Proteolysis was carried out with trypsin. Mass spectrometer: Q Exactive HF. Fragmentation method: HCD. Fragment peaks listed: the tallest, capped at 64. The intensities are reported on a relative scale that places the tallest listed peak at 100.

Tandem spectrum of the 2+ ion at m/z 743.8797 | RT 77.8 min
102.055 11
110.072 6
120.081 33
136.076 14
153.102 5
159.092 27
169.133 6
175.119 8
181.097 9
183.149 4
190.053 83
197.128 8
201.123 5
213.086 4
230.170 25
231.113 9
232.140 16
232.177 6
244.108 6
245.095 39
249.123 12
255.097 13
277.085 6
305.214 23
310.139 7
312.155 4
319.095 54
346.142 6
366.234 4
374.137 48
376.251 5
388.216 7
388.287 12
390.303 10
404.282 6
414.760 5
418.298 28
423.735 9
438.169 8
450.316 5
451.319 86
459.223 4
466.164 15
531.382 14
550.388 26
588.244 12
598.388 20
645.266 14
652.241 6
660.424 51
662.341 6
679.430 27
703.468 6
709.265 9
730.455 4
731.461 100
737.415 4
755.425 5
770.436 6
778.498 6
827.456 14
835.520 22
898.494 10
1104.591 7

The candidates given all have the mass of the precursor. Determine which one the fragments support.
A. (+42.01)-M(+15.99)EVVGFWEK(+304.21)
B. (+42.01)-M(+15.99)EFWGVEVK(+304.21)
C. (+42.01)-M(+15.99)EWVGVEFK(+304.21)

Option: B; peptide: (+42.01)-M(+15.99)EFWGVEVK(+304.21). Matched b and y ions: 3 for A, 10 for B and 4 for C.

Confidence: 99%
Annotated peaks: 102.055 immonium E, 120.081 immonium F, 159.092 immonium W, 190.053 b1, 255.097 b2-CH4SO, 305.214 whole tag, 319.095 b2, 438.169 a3, 451.319 y1, 466.164 b3, 550.388 y2, 588.244 b4-CH4SO, 645.266 b5-CH4SO, 652.241 b4, 679.430 y3, 709.265 b5, 778.498 y4, 835.520 y5
Likely interfering peptide: (+304.21)-ILEAPM(+15.99)EIIAGGDFK(+304.21) (3+, m/z 743.42): 531.382 b2, 598.388 y2, 660.424 b3, 731.461 b4, 770.436 y4, 827.456 y5, 898.494 y6, 1104.591 b7